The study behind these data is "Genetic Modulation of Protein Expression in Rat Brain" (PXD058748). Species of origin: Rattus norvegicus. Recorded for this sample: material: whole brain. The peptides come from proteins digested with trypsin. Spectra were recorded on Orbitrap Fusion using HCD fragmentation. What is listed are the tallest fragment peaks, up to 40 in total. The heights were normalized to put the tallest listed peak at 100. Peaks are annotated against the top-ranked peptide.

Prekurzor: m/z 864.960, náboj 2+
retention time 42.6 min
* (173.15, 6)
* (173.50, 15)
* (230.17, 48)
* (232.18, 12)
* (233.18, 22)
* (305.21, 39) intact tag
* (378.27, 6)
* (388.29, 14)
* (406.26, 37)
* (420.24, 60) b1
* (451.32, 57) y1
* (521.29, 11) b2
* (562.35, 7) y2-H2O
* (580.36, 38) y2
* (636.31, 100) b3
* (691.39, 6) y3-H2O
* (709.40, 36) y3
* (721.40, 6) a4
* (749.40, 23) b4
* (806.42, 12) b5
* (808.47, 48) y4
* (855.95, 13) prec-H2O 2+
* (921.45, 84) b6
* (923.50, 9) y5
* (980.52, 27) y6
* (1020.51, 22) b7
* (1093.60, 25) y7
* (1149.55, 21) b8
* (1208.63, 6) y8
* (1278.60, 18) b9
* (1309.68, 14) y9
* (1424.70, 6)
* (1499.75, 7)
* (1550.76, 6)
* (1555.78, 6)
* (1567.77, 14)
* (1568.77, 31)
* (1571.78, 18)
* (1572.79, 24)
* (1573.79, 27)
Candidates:
  [+304.2071]-DTDLGDVEEK[+304.2071]: 99%
Intensity explained: 69%
Bond coverage: 9 of 9
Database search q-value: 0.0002